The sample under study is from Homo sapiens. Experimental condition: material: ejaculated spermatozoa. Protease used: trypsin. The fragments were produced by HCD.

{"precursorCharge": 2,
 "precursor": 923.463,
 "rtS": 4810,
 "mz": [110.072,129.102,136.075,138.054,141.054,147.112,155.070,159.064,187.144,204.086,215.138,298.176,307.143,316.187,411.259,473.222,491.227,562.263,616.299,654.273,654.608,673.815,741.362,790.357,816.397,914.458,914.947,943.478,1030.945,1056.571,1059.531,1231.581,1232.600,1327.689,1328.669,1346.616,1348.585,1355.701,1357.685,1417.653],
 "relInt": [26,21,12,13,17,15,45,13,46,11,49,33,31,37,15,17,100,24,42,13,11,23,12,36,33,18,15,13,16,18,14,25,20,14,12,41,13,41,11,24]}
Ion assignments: {"147.11": "y1", "307.14": "y2", "491.23": "y4", "562.26": "y5", "790.36": "y7", "1059.53": "y9", "1231.58": "y11", "616.30": "y11²⁺", "1346.62": "y12", "673.82": "y12²⁺", "1417.65": "y13", "816.40": "y15²⁺", "215.14": "b2", "316.19": "b3", "943.48": "b9", "1056.57": "b10", "1355.70": "b13", "129.10": "y1-H2O", "473.22": "y4-H2O", "298.18": "b3-H2O", "411.26": "b4-H2O", "187.14": "a2", "914.46": "precursor-H2O²⁺", "914.95": "precursor-NH3²⁺"}
Best hit: TLTLAN[Deamidated]GDRIPMAPSC[Carbamidomethyl]K
Probability: 0.99
Modified residues: deamidation on N6 and carbamidomethylation on C16 | Calculated mass: 1844.9125 Da | From protein: Dynein axonemal heavy chain 8 (DNAH8, Q96JB1) | Residues: 2224-2240 | Taxon: Homo sapiens | Measured neutral mass: 1844.911 Da